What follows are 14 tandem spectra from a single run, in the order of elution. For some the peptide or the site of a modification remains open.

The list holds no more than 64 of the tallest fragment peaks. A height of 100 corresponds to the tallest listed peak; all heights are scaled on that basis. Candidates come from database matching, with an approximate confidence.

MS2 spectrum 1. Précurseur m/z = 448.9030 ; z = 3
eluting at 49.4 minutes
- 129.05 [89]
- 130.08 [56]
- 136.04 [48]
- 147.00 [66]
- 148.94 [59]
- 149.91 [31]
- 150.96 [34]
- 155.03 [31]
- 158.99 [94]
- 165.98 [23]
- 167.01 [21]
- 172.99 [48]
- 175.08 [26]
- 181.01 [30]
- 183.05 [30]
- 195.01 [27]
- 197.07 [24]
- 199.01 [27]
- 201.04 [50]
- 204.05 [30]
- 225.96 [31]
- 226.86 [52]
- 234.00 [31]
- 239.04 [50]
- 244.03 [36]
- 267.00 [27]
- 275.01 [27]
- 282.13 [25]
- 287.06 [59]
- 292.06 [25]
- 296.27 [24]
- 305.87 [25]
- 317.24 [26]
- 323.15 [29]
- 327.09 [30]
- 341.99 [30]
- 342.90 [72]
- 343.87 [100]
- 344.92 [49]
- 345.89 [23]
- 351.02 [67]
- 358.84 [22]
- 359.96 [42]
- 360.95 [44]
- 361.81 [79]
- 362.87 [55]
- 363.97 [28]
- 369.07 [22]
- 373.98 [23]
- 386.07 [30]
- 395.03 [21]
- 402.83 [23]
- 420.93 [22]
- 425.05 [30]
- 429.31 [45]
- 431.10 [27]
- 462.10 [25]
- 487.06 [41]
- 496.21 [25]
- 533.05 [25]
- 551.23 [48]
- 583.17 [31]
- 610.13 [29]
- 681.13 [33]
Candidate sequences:
#1 SVTHANALTVM(+15.99)GK (75%)
What each peak is: 147.00 (y1), 204.05 (y2), 351.02 (y3), 551.23 (y5), 496.21 (b5), 610.13 (b6), 305.87 (b6++), 681.13 (b7), 158.99 (a2), 425.05 (b4 or y8++)

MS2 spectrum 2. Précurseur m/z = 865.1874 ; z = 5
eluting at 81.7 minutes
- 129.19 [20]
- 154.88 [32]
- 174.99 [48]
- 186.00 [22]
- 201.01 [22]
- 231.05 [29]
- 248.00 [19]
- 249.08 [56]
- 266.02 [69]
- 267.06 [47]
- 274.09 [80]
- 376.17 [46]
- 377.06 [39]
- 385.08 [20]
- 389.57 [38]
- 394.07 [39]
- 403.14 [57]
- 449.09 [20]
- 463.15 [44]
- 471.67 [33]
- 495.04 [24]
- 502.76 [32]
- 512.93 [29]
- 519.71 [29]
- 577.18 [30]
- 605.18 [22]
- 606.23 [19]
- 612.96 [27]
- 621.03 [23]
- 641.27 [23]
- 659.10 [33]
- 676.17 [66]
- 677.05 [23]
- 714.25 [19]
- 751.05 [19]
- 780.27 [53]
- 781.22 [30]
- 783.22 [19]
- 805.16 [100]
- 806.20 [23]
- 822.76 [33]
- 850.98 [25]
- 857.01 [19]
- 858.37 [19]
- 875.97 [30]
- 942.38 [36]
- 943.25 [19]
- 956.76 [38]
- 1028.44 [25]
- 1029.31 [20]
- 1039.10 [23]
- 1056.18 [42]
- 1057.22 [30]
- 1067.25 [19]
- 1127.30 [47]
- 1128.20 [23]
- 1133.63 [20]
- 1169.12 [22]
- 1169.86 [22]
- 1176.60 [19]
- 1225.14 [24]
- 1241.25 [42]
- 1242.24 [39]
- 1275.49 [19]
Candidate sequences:
#1 HQQHKHEIDSYDDRFQSADETGQDLVN(+0.98)ANHEASDEVR (25%)
#2 HQQHKHEIDSYDDRFQSADETGQDLVNAN(+0.98)HEASDEVR (25%)
#3 HQQHKHEIDSYDDR(+0.98)FQSADETGQDLVNANHEASDEVR (20%)
#4 HQQHKHEIDSYDDRFQ(+0.98)SADETGQDLVNANHEASDEVR (10%)
The site of the modification is ambiguous.
What each peak is (best match): 174.99 (y1), 274.09 (y2), 403.14 (y3), 605.18 (y5), 676.17 (y6), 805.16 (y7), 942.38 (y8), 471.67 (y8++), 1056.18 (y9), 1127.30 (y10), 266.02 (b2), 394.07 (b3), 659.10 (b5), 463.15 (b7++), 519.71 (b8++), 577.18 (b9++), 1169.86 (b19++), 780.27 (b19+++), 875.97 (b22+++), 956.76 (b24+++), 385.08 (y3-H2O), 248.00 (b2-H2O), 641.27 (b5-H2O), 1225.14 (b20-H2O++), 1275.49 (b21-H2O++), 677.05 (y6 13C), 806.20 (y7 13C), 943.25 (y8 13C), 1057.22 (y9 13C), 1128.20 (y10 13C)

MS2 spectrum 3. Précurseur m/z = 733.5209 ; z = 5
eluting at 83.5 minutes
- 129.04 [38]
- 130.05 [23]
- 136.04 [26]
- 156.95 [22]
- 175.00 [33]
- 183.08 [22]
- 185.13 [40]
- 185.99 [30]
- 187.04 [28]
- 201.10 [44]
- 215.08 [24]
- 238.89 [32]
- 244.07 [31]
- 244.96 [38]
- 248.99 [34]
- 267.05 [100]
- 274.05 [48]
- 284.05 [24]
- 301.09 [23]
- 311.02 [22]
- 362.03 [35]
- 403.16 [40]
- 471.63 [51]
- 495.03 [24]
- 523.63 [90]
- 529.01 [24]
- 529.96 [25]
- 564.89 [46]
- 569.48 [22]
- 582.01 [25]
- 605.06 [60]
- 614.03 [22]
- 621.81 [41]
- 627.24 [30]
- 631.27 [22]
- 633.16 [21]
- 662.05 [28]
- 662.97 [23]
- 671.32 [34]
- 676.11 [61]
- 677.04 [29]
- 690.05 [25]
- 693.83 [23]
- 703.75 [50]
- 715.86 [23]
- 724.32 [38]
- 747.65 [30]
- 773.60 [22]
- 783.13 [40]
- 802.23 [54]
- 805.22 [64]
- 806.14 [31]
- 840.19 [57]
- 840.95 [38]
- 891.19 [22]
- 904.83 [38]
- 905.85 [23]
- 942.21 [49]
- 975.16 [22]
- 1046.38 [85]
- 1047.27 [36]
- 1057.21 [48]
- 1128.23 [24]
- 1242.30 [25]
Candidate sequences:
#1 HEIDSYDDRFQSADETGQDLVNAN(+0.98)HEASDEVR (95%)
Theoretical neutral mass: 3662.5629 Da | Mass error: +1.4 ppm | Share of listed intensity explained: 51% | Bonds covered: 19 of 31
What each peak is: 175.00 (y1), 274.05 (y2), 403.16 (y3), 605.06 (y5), 676.11 (y6), 805.22 (y7), 942.21 (y8), 471.63 (y8++), 1057.21 (y9), 529.01 (y9++), 1128.23 (y10), 1242.30 (y11), 621.81 (y11++), 671.32 (y12++), 724.32 (y20+++), 267.05 (b2), 495.03 (b4), 582.01 (b5), 975.16 (b8), 703.75 (b11++), 840.19 (b14++), 904.83 (b15++), 156.95 (y1-H2O), 248.99 (b2-H2O), 362.03 (b3-H2O), 238.89 (a2), 136.04 (Imm-Y), 677.04 (y6 13C), 806.14 (y7 13C)

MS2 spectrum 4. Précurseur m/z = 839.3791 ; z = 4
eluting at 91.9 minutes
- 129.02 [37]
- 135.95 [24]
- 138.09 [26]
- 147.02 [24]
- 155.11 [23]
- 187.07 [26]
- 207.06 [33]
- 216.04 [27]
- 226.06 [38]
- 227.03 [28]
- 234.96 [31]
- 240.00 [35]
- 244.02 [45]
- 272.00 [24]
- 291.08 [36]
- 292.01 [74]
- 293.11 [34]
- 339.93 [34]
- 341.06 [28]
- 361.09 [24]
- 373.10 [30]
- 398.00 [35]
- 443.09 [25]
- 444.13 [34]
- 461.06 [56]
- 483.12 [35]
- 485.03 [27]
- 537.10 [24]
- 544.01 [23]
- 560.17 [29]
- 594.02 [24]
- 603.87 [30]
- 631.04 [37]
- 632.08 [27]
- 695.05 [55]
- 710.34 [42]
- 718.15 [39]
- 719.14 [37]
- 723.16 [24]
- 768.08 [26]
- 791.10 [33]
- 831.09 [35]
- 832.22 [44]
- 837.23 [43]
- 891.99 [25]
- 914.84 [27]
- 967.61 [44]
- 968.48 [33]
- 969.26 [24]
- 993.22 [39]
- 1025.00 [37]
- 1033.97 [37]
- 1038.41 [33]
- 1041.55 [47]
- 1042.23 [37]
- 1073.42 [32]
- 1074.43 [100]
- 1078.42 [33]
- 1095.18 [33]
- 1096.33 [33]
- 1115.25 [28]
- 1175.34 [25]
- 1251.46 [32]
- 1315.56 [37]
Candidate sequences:
#1 SGNSDVYEN(+0.98)EIPGGQYTNLHFQAHSM(+15.99)GLGSK (45%)
#2 SGN(+0.98)SDVYENEIPGGQYTNLHFQAHSM(+15.99)GLGSK (25%)
#3 SGNSDVYENEIPGGQYTN(+0.98)LHFQAHSM(+15.99)GLGSK (5%)
The site of the modification is ambiguous.
What each peak is (best match): 147.02 (y1), 291.08 (y3), 695.05 (y7), 832.22 (y8), 1315.56 (y12), 1025.00 (y19++), 1073.42 (y20++), 560.17 (b6), 723.16 (b7), 129.02 (y1-H2O), 216.04 (y2-H2O), 443.09 (b5-H2O or y5-H2O), 461.06 (y5 or b5), 135.95 (Imm-Y)

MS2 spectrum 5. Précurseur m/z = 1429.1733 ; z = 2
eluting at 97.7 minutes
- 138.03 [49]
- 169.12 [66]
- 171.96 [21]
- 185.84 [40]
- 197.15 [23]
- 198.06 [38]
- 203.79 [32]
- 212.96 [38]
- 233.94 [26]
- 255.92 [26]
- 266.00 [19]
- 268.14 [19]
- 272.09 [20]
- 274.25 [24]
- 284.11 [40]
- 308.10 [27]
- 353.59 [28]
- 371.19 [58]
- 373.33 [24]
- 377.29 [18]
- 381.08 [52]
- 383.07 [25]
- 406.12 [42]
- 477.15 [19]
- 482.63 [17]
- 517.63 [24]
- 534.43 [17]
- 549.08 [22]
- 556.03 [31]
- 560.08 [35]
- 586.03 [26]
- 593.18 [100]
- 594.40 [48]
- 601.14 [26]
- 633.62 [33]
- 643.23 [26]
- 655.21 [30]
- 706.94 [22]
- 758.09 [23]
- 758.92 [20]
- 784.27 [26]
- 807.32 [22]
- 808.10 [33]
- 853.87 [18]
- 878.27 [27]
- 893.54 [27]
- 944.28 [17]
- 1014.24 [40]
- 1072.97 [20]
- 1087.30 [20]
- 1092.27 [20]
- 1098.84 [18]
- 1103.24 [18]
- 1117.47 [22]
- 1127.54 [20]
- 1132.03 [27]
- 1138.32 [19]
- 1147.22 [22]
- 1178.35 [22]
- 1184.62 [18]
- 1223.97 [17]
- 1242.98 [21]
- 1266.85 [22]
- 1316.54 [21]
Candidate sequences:
#1 VSSPVASGM(+15.99)SSPSGGSTVSFSHTLPDFSK picked at isotope +1 (80%)
What each peak is: 233.94 (y2), 381.08 (y3), 593.18 (y5), 807.32 (y7), 944.28 (y8), 1178.35 (y10), 274.25 (b3), 371.19 (b4), 1103.24 (b12), 169.12 (b2-H2O), 255.92 (b3-H2O)

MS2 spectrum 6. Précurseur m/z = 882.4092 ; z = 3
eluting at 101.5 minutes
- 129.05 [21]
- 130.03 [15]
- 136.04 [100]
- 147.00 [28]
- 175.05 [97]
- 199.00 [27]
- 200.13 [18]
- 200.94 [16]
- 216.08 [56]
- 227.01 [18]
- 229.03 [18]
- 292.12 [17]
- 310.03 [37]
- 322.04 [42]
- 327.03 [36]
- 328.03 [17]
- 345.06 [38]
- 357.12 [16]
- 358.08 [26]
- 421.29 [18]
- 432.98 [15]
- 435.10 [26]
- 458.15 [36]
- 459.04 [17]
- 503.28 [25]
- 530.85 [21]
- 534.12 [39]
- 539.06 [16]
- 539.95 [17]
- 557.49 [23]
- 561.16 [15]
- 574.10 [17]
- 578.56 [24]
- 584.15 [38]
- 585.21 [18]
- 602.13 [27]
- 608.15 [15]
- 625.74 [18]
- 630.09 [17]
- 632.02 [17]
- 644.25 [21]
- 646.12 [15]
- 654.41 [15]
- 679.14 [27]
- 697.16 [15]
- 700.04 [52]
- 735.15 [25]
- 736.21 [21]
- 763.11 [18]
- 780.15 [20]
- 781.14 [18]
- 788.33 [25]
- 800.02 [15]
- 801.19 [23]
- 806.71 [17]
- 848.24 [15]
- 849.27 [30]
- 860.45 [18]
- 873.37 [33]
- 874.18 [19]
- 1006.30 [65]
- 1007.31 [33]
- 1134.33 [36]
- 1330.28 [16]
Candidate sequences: no peptide assigned

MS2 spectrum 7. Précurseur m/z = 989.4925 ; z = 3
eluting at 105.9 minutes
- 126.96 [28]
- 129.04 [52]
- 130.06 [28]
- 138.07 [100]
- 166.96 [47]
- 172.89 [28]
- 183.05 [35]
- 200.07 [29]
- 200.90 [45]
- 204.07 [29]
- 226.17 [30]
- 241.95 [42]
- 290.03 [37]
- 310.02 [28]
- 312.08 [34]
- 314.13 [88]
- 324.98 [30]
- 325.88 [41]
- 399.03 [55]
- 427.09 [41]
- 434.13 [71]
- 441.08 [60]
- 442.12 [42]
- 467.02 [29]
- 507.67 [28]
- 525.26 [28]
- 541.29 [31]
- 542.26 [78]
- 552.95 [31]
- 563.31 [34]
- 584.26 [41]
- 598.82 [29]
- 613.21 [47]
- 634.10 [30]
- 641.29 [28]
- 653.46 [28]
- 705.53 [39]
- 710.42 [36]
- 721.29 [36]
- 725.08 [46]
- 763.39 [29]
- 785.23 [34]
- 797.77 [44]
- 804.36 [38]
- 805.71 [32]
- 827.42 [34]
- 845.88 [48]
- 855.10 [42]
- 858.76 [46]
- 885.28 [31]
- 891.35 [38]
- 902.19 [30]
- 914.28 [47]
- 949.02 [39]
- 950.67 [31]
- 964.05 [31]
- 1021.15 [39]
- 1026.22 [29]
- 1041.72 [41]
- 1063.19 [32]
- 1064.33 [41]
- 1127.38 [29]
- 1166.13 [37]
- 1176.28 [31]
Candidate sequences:
#1 TPDIDVPKENITSDSLLTASM(+15.99)ASESTVK picked at isotope +1 (90%)
Theoretical neutral mass: 2964.4485 Da | Share of listed intensity explained: 22% | Bonds covered: 10 of 27
What each peak is: 434.13 (y4), 563.31 (y5), 721.29 (y7), 1026.22 (y10), 1127.38 (y11), 314.13 (b3), 427.09 (b4), 542.26 (b5), 641.29 (b6), 763.39 (b14++), 129.04 (y1-H2O), 653.46 (b12-H2O++)

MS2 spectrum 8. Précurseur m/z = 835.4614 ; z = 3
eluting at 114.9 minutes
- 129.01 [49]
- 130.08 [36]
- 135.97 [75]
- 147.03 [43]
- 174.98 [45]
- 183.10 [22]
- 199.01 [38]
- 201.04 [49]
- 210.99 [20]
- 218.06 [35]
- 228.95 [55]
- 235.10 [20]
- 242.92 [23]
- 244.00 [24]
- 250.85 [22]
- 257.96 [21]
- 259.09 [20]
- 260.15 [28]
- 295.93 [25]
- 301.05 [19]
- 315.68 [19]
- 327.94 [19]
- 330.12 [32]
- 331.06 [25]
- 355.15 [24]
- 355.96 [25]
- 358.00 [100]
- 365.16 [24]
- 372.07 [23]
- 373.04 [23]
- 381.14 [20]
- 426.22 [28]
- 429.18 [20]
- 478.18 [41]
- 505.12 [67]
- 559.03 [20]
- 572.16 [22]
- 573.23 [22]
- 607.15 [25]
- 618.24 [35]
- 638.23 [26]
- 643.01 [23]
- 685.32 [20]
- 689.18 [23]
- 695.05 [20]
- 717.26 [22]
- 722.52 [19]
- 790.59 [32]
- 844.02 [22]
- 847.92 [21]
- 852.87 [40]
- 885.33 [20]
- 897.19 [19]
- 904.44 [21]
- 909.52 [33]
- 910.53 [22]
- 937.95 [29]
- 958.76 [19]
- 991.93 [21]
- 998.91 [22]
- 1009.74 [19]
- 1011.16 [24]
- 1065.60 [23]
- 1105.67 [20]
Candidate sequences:
#1 EEAKDSKQN(+0.98)GGLIPVHSLNLLLK (55%)
#2 EEAKDSKQ(+0.98)NGGLIPVHSLNLLLK (5%)
The site of the modification is ambiguous.
What each peak is (best match): 147.03 (y1), 260.15 (y2), 330.12 (b3), 852.87 (b16++), 129.01 (y1-H2O), 355.15 (y3-H2O), 844.02 (b16-H2O++), 573.23 (b5 or b11++)

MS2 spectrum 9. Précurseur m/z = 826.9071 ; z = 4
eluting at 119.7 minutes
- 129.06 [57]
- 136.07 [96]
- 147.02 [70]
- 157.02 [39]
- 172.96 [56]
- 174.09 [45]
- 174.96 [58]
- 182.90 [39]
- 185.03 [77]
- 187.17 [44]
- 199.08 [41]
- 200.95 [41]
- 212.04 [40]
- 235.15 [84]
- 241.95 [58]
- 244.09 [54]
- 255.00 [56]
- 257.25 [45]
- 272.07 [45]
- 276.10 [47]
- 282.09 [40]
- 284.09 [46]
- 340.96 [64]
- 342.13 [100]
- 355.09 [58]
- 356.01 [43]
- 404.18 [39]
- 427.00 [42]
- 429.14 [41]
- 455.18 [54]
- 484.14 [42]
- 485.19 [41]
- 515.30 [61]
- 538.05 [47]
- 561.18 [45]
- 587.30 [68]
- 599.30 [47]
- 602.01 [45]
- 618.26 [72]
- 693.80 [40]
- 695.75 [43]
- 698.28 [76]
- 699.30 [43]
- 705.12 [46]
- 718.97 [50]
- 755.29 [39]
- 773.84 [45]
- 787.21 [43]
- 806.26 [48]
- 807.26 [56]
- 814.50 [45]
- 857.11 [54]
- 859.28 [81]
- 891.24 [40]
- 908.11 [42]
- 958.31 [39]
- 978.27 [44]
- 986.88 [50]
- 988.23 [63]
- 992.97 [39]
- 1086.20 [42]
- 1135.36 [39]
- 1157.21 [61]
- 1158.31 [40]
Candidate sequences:
#1 RGIQYLQEQGM(+15.99)LGTTPEDIAQFLHQEER picked at isotope +1 (95%)
Theoretical neutral mass: 3302.5990 Da | Share of listed intensity explained: 28% | Bonds covered: 11 of 27
What each peak is: 174.96 (y1), 561.18 (y4), 698.28 (y5), 958.31 (y7), 1086.20 (y8), 1157.21 (y9), 857.11 (y14++), 455.18 (b4), 618.26 (b5), 859.28 (b7), 587.30 (b10++), 157.02 (y1-H2O), 129.06 (a1), 136.07 (Imm-Y), 699.30 (y5 13C), 1158.31 (y9 13C)

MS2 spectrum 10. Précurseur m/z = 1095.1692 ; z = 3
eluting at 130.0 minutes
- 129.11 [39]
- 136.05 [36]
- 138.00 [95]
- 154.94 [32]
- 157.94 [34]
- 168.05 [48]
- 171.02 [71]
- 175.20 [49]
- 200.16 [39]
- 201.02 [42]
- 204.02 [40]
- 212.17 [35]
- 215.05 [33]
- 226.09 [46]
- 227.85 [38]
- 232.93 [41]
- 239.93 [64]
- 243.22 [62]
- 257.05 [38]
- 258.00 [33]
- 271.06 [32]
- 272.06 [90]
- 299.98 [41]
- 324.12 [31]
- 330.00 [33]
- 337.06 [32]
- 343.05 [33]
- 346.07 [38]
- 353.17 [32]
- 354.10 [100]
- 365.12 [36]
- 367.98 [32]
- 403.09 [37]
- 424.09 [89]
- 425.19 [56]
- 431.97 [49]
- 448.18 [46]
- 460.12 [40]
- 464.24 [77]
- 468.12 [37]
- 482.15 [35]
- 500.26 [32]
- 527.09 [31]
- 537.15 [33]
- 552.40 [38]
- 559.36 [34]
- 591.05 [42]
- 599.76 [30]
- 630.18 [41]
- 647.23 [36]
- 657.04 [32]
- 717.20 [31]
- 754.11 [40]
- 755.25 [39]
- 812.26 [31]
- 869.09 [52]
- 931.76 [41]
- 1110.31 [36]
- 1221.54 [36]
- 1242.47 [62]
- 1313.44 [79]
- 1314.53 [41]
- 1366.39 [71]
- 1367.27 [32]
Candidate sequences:
#1 VAEDLESEGLM(+15.99)AEEVQAVQQQEVYGMMPR picked at isotope +1 (55%)
What each peak is: 175.20 (y1), 272.06 (y2), 403.09 (y3), 591.05 (y5), 754.11 (y6), 1110.31 (y9), 1366.39 (y11), 1313.44 (y23++), 171.02 (b2), 299.98 (b3), 657.04 (b6), 136.05 (Imm-Y), 1367.27 (y11 13C)

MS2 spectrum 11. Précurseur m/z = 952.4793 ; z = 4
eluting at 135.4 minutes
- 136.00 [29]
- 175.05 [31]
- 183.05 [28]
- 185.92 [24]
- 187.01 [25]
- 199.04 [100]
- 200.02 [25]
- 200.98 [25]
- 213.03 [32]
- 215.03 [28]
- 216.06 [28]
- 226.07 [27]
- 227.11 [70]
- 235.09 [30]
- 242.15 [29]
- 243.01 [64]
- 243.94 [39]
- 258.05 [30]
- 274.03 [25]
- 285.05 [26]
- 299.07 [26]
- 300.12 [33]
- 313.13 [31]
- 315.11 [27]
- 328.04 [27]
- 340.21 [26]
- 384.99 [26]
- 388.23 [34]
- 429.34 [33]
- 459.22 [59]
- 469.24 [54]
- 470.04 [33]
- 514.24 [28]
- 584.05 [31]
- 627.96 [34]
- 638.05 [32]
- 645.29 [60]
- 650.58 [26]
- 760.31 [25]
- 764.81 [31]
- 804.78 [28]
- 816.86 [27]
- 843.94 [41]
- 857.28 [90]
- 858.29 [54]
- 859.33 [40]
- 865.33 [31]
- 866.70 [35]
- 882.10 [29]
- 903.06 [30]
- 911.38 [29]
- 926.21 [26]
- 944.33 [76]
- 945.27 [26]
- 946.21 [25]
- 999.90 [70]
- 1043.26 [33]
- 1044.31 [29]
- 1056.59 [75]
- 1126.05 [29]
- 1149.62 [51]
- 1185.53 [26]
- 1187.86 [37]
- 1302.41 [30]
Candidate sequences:
#1 LILELDPTFEPIPTHM(+15.99)NALGSQAN(+0.98)GSVSPDSVGGGLR (80%)
#2 LILELDPTFEPIPTHM(+15.99)N(+0.98)ALGSQANGSVSPDSVGGGLR (10%)
What each peak is (best match): 175.05 (y1), 459.22 (y5), 645.29 (y7), 760.31 (y8), 857.28 (y9), 429.34 (y9++), 944.33 (y10), 1043.26 (y11), 1302.41 (y14), 227.11 (b2), 340.21 (b3), 469.24 (b4), 328.04 (y3-NH3), 199.04 (a2), 858.29 (y9 13C), 945.27 (y10 13C)

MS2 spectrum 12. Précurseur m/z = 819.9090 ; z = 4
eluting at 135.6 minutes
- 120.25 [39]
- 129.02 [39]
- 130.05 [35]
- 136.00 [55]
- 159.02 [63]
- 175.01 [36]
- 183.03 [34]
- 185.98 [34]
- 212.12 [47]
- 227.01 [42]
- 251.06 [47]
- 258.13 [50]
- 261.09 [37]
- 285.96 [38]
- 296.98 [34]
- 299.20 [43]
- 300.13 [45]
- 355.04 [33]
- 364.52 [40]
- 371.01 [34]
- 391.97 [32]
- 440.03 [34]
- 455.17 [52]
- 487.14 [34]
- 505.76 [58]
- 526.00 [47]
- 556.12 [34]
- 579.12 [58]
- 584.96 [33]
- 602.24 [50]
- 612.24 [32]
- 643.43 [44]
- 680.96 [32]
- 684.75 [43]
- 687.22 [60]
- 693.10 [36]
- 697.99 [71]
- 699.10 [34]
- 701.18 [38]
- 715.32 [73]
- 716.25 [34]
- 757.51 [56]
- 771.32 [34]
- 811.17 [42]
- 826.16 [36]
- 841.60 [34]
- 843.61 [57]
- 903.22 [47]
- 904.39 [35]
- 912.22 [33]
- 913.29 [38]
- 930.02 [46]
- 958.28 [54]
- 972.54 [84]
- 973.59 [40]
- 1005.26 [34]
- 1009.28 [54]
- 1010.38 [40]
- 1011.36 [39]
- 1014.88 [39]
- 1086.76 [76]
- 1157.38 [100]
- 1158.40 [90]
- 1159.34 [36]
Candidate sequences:
#1 RGIQFLQEQGM(+15.99)LGTSVEDIAQFLHQEER picked at isotope +1 (98%)
Theoretical neutral mass: 3274.6041 Da | Share of listed intensity explained: 32% | Bonds covered: 10 of 27
What each peak is: 175.01 (y1), 697.99 (y5), 811.17 (y6), 958.28 (y7), 1157.38 (y9), 930.02 (y16++), 455.17 (b4), 602.24 (b5), 715.32 (b6), 972.54 (b8), 129.02 (a1), 185.98 (a2), 299.20 (a3), 699.10 (y5 13C), 716.25 (b6 13C), 973.59 (b8 13C), 1158.40 (y9 13C)

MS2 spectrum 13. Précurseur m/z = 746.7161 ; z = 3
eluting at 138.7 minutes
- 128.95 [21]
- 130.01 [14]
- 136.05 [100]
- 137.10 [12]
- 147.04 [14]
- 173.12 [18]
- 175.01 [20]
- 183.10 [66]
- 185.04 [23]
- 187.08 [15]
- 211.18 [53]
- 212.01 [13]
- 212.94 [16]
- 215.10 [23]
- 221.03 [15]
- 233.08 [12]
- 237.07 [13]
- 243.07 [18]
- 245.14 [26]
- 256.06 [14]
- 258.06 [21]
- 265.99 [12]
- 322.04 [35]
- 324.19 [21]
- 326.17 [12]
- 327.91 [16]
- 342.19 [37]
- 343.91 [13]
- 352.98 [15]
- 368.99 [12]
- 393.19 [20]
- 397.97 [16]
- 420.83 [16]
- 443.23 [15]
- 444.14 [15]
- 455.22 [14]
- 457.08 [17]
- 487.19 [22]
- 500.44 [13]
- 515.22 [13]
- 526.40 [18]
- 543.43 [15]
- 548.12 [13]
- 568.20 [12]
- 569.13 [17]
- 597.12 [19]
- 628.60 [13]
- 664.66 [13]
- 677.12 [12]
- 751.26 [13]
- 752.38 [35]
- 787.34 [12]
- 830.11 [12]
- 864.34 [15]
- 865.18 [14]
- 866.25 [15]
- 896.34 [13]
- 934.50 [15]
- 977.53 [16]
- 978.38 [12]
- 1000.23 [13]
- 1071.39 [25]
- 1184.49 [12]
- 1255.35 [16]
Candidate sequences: no reliable match

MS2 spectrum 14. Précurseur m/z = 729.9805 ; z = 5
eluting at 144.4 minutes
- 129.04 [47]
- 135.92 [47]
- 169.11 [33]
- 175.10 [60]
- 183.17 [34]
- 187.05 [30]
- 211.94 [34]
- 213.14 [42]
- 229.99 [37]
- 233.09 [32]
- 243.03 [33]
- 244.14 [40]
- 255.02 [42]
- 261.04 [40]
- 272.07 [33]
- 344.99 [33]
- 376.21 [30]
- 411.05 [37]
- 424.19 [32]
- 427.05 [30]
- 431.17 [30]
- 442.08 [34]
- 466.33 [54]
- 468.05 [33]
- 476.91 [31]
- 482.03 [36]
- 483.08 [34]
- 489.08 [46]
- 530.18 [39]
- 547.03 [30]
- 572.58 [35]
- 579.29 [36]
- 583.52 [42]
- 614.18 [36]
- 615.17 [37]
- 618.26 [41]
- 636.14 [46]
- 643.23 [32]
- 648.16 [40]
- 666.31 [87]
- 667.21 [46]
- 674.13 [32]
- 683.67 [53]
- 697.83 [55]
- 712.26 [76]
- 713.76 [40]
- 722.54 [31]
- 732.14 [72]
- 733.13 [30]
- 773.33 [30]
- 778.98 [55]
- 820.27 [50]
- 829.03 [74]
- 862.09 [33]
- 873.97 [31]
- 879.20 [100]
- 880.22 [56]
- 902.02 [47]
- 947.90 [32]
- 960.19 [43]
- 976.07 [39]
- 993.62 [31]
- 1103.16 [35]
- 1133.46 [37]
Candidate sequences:
#1 KAPLHSPPSQHYTIVFNTFVLM(+15.99)QLFNEINSR picked at isotope +1 (95%)
Theoretical neutral mass: 3643.8610 Da | Share of listed intensity explained: 24% | Bonds covered: 9 of 30
What each peak is: 175.10 (y1), 376.21 (y3), 489.08 (y4), 618.26 (y5), 732.14 (y6), 879.20 (y7), 547.03 (b5), 829.03 (b15++), 1133.46 (b20++), 431.17 (y7-H2O++), 135.92 (Imm-Y), 733.13 (y6 13C), 880.22 (y7 13C)

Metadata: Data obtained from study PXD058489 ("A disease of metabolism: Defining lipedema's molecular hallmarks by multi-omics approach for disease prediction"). Sampled organism(s): Homo sapiens. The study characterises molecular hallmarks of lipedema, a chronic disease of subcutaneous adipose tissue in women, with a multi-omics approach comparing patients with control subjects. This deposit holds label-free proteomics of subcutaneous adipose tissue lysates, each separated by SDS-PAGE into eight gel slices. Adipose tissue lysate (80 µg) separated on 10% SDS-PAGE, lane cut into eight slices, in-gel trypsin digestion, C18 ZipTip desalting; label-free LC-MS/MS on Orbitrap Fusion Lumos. Recorded for this sample: run type: fraction series; material: subcutaneous adipose tissue; fraction: gel slice 1. Digestion: trypsin. Run on Orbitrap Fusion Lumos. Fragments were measured at unit resolution, so match them within 0.5 m/z.